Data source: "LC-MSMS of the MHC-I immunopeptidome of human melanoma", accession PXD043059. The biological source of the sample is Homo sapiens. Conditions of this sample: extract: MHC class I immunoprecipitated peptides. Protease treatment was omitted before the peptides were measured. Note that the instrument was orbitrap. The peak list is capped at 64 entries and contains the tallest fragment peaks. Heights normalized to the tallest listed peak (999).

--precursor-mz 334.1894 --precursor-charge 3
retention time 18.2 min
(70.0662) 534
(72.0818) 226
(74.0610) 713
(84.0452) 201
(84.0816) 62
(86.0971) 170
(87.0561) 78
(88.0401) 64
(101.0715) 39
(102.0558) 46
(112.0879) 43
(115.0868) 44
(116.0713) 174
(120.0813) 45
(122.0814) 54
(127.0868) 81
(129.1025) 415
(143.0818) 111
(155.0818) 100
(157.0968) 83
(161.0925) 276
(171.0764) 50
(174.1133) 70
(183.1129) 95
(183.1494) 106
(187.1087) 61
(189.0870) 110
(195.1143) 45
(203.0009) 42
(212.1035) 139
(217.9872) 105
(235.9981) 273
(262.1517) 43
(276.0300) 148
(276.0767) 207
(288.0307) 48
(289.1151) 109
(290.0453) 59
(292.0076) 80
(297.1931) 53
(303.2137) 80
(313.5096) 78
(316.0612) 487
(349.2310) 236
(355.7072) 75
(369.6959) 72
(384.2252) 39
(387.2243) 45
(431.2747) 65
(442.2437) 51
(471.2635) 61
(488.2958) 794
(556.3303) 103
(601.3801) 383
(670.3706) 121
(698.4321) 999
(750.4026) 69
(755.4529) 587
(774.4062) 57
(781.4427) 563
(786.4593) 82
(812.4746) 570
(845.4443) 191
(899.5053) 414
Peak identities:
ion	m/z
y6	698.4321
y4	488.2958
a1	74.0610
y7	755.4529
y8	812.4746
P immonium	70.0662
y9	899.5053
y5	601.3801
a2	161.0925
Q-NH3 immonium	84.0452
L/I immonium	86.0971
int. GGP	212.1035
b2	189.0870
int. GP	155.0818
int. GP-CO	127.0868
y2	303.2137
y3	431.2747
K-NH3 immonium	84.0816
y4-NH3	471.2635
b2-H2O	171.0764
R-NH3 immonium	112.0879
Q immonium	101.0715
Interpretation: TSGGPLGQKR [0.99]
Molecular formula: C41H73N15O14 | Calculated mass: 999.5461 Da | Share of listed intensity explained: 56% | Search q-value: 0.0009 | From protein: Platelet-activating factor acetylhydrolase IB subunit beta (PAFAH1B1, P43034) | Residues: 80-89 | Residues the ladder does not order: K9-R10